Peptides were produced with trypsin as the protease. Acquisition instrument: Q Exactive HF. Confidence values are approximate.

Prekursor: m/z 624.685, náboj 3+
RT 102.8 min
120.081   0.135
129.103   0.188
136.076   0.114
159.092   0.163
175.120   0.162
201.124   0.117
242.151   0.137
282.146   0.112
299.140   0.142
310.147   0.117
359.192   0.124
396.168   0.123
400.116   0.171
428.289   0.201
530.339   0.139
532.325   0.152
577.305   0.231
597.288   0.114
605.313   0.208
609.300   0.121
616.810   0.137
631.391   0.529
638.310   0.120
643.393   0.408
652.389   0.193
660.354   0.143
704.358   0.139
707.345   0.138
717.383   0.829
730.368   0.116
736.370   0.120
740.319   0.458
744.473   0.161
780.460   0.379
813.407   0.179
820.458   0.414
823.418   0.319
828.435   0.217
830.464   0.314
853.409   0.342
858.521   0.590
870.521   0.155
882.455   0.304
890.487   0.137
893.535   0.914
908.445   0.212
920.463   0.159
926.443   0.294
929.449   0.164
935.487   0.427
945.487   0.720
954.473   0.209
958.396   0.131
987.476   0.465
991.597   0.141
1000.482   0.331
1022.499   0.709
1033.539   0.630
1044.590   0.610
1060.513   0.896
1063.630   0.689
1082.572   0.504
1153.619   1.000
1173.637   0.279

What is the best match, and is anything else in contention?
TKEVIQEWNLTNIKR
Probability correct: 99%

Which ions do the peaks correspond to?
175.120 -> y1, 530.339 -> y4, 631.391 -> y5, 744.473 -> y6, 858.521 -> y7, 1044.590 -> y8, 1173.637 -> y9, 359.192 -> b3, 828.435 -> b7, 159.092 -> immonium W

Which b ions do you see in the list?
b3 and b7.

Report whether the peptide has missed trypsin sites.
2, C-terminal to K2 and K14.

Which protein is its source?
Talin-1 (TLN1, Q9Y490, Homo sapiens), residues 344 to 358.

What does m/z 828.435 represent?
m/z 828.435, ion b7, the first 7 residues (TKEVIQE), charge 1+.